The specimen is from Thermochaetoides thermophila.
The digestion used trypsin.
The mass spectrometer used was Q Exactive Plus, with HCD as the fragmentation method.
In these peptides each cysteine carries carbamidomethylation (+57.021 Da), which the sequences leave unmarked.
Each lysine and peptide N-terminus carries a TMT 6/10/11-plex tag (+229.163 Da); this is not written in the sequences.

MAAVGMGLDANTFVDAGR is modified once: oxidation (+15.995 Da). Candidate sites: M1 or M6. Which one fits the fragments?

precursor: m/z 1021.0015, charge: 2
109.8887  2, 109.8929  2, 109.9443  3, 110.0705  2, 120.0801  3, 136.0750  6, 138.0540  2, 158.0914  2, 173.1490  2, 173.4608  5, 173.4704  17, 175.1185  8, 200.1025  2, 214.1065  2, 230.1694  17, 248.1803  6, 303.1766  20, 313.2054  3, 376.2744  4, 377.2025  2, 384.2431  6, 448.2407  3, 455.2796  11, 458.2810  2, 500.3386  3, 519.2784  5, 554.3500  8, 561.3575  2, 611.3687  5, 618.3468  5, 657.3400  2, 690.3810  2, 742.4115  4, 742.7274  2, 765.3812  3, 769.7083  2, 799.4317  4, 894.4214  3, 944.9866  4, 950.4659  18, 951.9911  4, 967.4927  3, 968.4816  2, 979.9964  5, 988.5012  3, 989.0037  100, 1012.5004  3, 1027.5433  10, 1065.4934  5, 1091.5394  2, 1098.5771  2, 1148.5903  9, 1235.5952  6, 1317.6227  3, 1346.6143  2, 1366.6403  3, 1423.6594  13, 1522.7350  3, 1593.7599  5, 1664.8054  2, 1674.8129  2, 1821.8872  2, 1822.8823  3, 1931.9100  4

Fits M1, not M6: b3 at 519.2784, y14 at 1423.6594 and y16 at 1593.7599. Localized to M1: M(ox)AAVGMGLDANTFVDAGR.

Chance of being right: 99%
Peak identities: {"y1": 175.1185, "y3": 303.1766, "y7": 765.3812, "y9": 950.4659, "y10": 1065.4934, "y12": 1235.5952, "y13": 1366.6403, "y14": 1423.6594, "y15": 1522.7350, "y16": 1593.7599, "y17": 1664.8054, "b1": 377.2025, "b2": 448.2407, "b3": 519.2784, "b4": 618.3468, "b9": 1091.5394, "y1-NH3": 158.0914, "b2-CH4SO": 384.2431, "b3-CH4SO": 455.2796, "b4-CH4SO": 554.3500, "b5-CH4SO": 611.3687, "b6-CH4SO": 742.4115, "b7-CH4SO": 799.4317, "b9-CH4SO": 1027.5433, "b10-CH4SO": 1098.5771, "precursor-CH4SO++": 989.0037, "immonium F": 120.0801, "intact tag": 230.1694}